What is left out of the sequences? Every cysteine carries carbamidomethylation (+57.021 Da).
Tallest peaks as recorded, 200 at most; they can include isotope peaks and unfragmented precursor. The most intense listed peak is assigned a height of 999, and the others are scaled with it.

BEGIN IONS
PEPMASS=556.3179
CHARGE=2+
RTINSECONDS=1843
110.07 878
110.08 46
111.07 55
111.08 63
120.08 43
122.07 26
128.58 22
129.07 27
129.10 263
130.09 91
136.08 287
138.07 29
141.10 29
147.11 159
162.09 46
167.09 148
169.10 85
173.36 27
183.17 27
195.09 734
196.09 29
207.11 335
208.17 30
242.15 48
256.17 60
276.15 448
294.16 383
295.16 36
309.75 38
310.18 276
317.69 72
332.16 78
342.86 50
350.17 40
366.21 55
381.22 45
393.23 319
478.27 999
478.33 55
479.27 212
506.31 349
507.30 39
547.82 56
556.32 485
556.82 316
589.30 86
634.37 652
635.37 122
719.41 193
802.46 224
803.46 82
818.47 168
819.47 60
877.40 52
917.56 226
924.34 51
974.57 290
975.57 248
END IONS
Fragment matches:
- 147.11: y1
- 310.18: y2
- 381.22: y3
- 478.27: y4
- 719.41: y6
- 818.47: y7
- 917.56: y8
- 974.57: y9
- 195.09: b2
- 294.16: b3
- 393.23: b4
- 506.31: b5
- 634.37: b6
- 317.69: b6++
- 366.21: b7++
- 802.46: b8
- 129.10: y1-H2O
- 130.09: y1-NH3
- 589.30: y5-NH3
- 276.15: b3-H2O
- 167.09: a2
- 556.32: precursor++
- 141.10: PA-CO internal
- 169.10: PA internal
- 242.15: IQ internal
- 256.17: GVV internal
- 332.16: PAY internal
- 110.07: immonium H
- 136.08: immonium Y
- 111.08: immonium H isotope
- 196.09: b2 isotope
- 295.16: b3 isotope
- 479.27: y4 isotope
- 556.82: precursor++ isotope
- 635.37: b6 isotope
- 803.46: b8 isotope
- 819.47: y7 isotope
- 975.57: y9 isotope
Rank 1: HGVVIQPAYK
How sure: 0.99
Also possible: none in contention
PTMs: none | Elemental formula: C52H82N14O13 | Theoretical neutral mass: 1110.6186 Da | Bonds covered: 9 of 9 | Source protein: OX-2 membrane glycoprotein (CD200, P41217) | Residues: 82-91 | Residues the ladder does not order: none

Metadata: Origin (species): Homo sapiens. The fragmentation method was HCD.